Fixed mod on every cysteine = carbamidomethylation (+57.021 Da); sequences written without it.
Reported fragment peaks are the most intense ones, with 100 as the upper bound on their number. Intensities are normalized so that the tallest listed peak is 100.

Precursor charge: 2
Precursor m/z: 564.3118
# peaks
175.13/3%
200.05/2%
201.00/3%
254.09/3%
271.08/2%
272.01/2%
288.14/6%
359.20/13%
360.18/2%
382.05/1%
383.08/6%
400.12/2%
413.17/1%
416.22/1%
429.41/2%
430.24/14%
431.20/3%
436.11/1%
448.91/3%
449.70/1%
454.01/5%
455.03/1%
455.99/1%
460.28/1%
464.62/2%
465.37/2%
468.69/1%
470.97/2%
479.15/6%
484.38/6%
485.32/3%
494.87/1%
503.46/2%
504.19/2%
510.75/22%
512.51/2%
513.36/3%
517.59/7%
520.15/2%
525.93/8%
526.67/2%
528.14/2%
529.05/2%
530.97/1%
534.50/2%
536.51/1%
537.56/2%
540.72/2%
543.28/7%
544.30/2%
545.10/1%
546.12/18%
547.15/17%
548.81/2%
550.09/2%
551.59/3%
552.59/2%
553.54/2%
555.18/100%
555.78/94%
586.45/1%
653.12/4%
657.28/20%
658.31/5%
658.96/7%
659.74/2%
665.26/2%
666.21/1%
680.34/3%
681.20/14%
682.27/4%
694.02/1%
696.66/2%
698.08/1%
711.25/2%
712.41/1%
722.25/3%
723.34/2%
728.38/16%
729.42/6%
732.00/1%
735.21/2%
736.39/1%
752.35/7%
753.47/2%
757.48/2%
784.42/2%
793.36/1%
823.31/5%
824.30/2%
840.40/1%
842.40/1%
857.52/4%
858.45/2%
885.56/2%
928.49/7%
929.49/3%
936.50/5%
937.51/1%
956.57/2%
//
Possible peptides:
1. QAAEANLAALR	confident, 99%
PTMs: none | Calculated mass: 1126.6095 Da | Error: -0.4 ppm | Intensity explained: 47% | Source protein: Uncharacterized protein (CHLRE_06g278255v5, A0A2K3DPC8) | Protein's organism: Chlamydomonas reinhardtii
Explained peaks: 175.13 = y1, 288.14 = y2, 359.20 = y3, 430.24 = y4, 543.28 = y5, 657.28 = y6, 728.38 = y7, 857.52 = y8, 928.49 = y9, 254.09 = b3-NH3, 383.08 = b4-NH3, 680.34 = b7-H2O, 681.20 = b7-NH3, 752.35 = b8-NH3, 823.31 = b9-NH3, 936.50 = b10-NH3, 555.18 = prec-H2O²⁺, 360.18 = y3 13C, 431.20 = y4 13C, 544.30 = y5 13C, 658.31 = y6 13C, 682.27 = b7-NH3 13C, 729.42 = y7 13C, 753.47 = b8-NH3 13C, 824.30 = b9-NH3 13C, 858.45 = y8 13C, 929.49 = y9 13C, 937.51 = b10-NH3 13C

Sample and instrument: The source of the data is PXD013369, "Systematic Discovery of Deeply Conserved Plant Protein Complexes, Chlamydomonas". Origin (species): Chlamydomonas reinhardtii. Sample conditions: run type: fraction series; strain: UTEX 2337 (cell wall-less); material: whole cells; extract: nuclear extract (CelLytic PN kit); method: size exclusion fractionation (BioSep-SEC-s4000), Orbitrap Fusion; fraction: 14. Peptides were generated by digestion with trypsin. Low-resolution MS/MS; allow 0.5 m/z on fragment masses.